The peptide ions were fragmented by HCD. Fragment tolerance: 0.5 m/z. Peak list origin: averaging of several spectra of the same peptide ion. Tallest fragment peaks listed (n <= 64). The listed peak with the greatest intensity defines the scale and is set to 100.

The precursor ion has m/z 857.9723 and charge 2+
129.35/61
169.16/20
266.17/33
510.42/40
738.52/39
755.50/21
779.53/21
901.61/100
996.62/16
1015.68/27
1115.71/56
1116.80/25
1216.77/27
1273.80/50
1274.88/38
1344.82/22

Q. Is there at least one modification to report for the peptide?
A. None to report.

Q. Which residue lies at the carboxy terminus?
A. K = lysine.

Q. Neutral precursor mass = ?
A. It comes to 1713.930 Da, via (m/z − 1.00728) × 2.

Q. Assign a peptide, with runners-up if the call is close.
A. QELAGTTIYLDILHK [99%]

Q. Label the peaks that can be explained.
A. y7 901.61; y9 1115.71; y11 1273.80; y4 510.42; y6 738.52; y11 iso1 1274.88; y2-H2O 266.17; y10 1216.77; y9 iso1 1116.80; y12 1344.82; y8-H2O 996.62

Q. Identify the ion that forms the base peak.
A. The ion observed at m/z 901.61 is y7. It represents the last 7 residues (YLDILHK), charge 1+.

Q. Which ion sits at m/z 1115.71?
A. At m/z 1115.71 the ion is y9, which denotes the last 9 residues (TIYLDILHK), charge 1+.